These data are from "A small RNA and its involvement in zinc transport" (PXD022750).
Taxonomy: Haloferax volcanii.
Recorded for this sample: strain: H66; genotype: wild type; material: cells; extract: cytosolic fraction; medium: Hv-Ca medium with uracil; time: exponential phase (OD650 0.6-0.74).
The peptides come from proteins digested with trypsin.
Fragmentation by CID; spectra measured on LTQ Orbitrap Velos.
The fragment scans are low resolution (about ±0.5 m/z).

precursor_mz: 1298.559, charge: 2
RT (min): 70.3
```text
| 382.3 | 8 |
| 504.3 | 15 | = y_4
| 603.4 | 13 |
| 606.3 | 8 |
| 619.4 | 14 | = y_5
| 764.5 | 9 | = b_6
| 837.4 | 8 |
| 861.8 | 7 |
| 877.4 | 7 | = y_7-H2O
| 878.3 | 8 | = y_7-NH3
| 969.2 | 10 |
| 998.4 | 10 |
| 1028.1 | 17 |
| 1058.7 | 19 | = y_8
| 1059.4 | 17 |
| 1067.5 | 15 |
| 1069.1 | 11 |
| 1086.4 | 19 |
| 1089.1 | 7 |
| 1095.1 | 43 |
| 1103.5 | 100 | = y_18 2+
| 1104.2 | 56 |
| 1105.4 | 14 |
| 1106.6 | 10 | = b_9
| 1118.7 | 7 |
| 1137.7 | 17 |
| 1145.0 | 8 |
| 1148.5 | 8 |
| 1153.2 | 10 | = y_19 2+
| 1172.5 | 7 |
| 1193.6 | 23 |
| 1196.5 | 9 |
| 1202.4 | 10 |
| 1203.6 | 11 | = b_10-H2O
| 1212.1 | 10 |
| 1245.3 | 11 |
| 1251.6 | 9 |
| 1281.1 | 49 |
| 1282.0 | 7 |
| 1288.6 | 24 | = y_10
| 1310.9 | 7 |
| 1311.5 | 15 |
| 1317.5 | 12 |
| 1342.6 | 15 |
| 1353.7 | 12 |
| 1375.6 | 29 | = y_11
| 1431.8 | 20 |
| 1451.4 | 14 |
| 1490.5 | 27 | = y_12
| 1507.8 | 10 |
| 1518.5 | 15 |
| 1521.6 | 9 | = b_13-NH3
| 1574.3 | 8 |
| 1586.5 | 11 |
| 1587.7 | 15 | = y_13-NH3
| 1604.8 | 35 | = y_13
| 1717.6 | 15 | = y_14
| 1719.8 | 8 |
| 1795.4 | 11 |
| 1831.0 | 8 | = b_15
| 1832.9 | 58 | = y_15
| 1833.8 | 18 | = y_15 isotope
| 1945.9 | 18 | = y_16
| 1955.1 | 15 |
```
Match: QYVPYIDINDSDDYEFDNTNR
How sure: 0.99
Modifications: none
Chemical formula: C113H158N28O43
Calculated monoisotopic mass: 2595.1038 Da
Protein: 2-ketoglutarate ferredoxin oxidoreductase subunit beta (G3A49_09720, A0A6C0UZH6)
Residues: 221-241
Organism: Haloferax volcanii
Order not fixed by the main ion series: Q1-Y2, P4-Y5, Y14-E15, N18-R21